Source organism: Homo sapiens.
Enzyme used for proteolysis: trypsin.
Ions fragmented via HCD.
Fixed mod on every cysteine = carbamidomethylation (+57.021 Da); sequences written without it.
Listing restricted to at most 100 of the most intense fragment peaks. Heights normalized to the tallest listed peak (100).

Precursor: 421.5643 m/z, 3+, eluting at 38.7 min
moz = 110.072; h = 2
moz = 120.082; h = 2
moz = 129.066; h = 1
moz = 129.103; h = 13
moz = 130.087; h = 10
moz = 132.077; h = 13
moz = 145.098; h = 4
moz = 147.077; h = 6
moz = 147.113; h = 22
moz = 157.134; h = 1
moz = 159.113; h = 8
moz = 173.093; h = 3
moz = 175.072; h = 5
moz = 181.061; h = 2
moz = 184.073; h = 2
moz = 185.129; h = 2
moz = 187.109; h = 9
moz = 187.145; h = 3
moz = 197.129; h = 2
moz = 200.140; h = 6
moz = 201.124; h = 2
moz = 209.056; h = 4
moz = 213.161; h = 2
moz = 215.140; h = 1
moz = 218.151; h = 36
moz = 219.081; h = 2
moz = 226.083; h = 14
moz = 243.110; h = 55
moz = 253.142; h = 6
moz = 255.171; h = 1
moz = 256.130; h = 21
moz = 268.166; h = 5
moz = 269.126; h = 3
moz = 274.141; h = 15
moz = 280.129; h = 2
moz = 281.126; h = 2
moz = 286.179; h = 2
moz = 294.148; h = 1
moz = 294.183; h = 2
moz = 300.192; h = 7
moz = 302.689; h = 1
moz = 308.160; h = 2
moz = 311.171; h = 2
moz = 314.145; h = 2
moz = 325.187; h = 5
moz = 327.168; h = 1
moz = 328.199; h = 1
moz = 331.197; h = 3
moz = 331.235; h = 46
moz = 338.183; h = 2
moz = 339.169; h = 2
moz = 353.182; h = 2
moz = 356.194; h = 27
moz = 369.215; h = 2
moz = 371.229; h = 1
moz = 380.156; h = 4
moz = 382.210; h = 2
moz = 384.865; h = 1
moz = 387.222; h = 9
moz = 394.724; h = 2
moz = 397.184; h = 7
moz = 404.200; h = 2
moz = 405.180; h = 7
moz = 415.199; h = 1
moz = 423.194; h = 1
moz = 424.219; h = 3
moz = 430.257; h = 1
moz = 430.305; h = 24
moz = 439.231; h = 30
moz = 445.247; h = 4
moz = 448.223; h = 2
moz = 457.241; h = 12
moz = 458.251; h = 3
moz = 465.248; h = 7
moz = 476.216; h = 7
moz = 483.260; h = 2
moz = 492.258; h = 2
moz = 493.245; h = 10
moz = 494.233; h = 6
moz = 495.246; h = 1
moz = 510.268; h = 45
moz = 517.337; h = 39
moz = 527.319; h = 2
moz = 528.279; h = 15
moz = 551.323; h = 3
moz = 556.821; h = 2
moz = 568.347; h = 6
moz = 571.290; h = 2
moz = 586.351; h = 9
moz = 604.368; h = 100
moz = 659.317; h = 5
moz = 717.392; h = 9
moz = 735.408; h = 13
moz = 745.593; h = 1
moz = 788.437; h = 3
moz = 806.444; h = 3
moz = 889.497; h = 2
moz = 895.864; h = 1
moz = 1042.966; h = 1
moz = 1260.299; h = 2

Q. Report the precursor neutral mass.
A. The neutral mass is 1261.671 Da, from (m/z − 1.00728) × 3.

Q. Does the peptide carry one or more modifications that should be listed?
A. None.

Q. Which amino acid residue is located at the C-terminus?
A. The residue is lysine (K).

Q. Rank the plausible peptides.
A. NQLTAMSSVLAK (confidence 99%)

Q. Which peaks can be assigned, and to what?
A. 147.11 -> y(1) +K, 218.15 -> y(2) +A, 331.24 -> y(3) +L, 430.31 -> y(4) +V, 517.34 -> y(5) +S, 604.37 -> y(6) +S, 302.69 -> y(6) 2+, 735.41 -> y(7) +M, 806.44 -> y(8) +A, 243.11 -> b(2) +NQ, 356.19 -> b(3) +L, 457.24 -> b(4) +T, 528.28 -> b(5) +A, 659.32 -> b(6) +M, 129.10 -> y(1)-H2O, 130.09 -> y(1)-NH3, 200.14 -> y(2)-H2O, 201.12 -> y(2)-NH3, 717.39 -> y(7)-H2O, 788.44 -> y(8)-H2O, 394.72 -> y(8)-H2O 2+, 445.25 -> y(9)-H2O 2+, 226.08 -> b(2)-NH3, 338.18 -> b(3)-H2O, 339.17 -> b(3)-NH3, 439.23 -> b(4)-H2O, 510.27 -> b(5)-H2O, 328.20 -> a(3), 145.10 -> int TA-CO, 147.08 -> int SS-CO, 157.13 -> int LA-CO, 159.11 -> int SV-CO, 173.09 -> int TA, 175.07 -> int SS, 185.13 -> int LA, 187.11 -> int SV, 187.15 -> int LT-CO, 197.13 -> int LT-H2O, 213.16 -> int VL, 215.14 -> int LT, 219.08 -> int MS, 256.13 -> int SSV-H2O, 268.17 -> int LTA-H2O, 274.14 -> int SSV, 286.18 -> int LTA, 300.19 -> int SVL, 371.23 -> int SVLA, 387.22 -> int SSVL, 405.18 -> int MSSV

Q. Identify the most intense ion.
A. m/z 604.368 is identified as y(6), representing the last 6 residues (SSVLAK), charge 1+.